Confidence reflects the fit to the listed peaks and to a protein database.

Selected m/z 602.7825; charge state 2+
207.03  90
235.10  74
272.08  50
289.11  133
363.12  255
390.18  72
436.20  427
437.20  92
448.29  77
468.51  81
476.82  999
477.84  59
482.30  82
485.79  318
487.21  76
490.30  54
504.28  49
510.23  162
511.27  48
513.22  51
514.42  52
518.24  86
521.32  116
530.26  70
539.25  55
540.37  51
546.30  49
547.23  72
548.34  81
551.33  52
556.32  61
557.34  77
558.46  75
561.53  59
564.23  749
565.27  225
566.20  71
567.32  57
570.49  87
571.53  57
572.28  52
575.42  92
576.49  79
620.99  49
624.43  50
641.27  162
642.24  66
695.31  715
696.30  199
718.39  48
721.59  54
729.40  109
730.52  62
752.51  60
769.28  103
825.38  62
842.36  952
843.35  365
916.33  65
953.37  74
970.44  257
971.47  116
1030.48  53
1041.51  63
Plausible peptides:
1) YAQFMQFNR (confidence 0.99)
PTMs: none | Formula: C55H77N15O14S | Monoisotopic mass: 1203.5495 Da | Precursor mass error: +0.8 ppm | Explained intensity: 65% | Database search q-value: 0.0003 | Source protein: Ubiquinone biosynthesis protein COQ4 homolog, mitochondrial (TCDM_14232, V5BI62) | Position in protein: 94-102
Assignments: 207.03 is a2; 235.10 is b2; 272.08 is y2-NH3; 289.11 is y2; 363.12 is b3; 436.20 is y3; 437.20 is y3+i; 485.79 is y7(2+); 510.23 is b4; 511.27 is b4+i; 521.32 is y8(2+); 547.23 is y4-NH3; 564.23 is y4; 565.27 is y4+i; 641.27 is b5; 642.24 is b5+i; 695.31 is y5; 696.30 is y5+i; 769.28 is b6; 825.38 is y6-NH3; 842.36 is y6; 843.35 is y6+i; 916.33 is b7; 953.37 is y7-NH3; 970.44 is y7; 971.47 is y7+i; 1030.48 is b8; 1041.51 is y8

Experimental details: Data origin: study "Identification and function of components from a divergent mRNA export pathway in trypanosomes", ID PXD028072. Sample: Trypanosoma cruzi Dm28c. Affinity-purified proteins were run into 4–12% NuPAGE gel, silver-stained, excised and digested in-gel with trypsin; peptides were analysed by nano LC-MS/MS on C18 with an Orbitrap (data-dependent CID). Sample conditions: strain: Dm28c; treatment: pull-down bait TcSub2. Protein digestion was performed with trypsin. The instrument used was LTQ Orbitrap XL ETD. Fragment tolerance: 0.5 m/z.